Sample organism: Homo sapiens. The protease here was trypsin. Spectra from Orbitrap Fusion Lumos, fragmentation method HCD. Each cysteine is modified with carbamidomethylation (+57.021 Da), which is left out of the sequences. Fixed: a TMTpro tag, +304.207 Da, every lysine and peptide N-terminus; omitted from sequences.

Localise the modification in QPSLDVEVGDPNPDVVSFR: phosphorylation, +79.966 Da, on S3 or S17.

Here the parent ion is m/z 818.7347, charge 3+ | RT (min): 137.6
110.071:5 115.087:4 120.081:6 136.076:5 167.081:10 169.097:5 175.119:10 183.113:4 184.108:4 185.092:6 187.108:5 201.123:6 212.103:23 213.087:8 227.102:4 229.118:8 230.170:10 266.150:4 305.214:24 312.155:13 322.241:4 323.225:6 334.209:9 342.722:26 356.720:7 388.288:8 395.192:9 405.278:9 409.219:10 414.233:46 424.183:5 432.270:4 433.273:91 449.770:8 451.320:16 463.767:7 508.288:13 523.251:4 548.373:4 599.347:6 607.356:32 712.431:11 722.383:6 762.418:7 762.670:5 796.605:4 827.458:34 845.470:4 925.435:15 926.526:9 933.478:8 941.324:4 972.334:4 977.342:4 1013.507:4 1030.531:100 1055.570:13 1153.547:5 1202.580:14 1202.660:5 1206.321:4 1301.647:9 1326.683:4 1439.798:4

y(5) at 607.356, b(5) at 925.435 and y(9) at 1030.531 can be matched with the modification on S3, but not with it on S17. The site is S3, that is, QPS[Phospho]LDVEVGDPNPDVVSFR.

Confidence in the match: near certain
Identified fragments: y(9) (1030.531); b(1) (433.273); b(5)-H3PO4 (827.458); y(5) (607.356); intact tag (305.214); int. PN (212.103); b(5) (925.435); y(11) (1202.580); int. PDV (312.155); b(7)-H3PO4 (1055.570); y(4) (508.288); b(4)-H3PO4 (712.431); y(3) (409.219); y(1) (175.119); b(6)-H3PO4 (926.526); y(12) (1301.647); a(1) (405.278); y(8) (933.478); int. LD (229.118); int. DP (213.087); imm. F (120.081); b(3)-H3PO4 (599.347); y(6) (722.383); int. DP-CO (185.092); int. LD-CO (201.123); int. VS (187.108); b(7) (1153.547); int. VS-H2O (169.097); int. DPNP (424.183); y(9)-NH3 (1013.507); b(10)-H3PO4 (1326.683); int. PNPDV (523.251); int. PN-CO (184.108)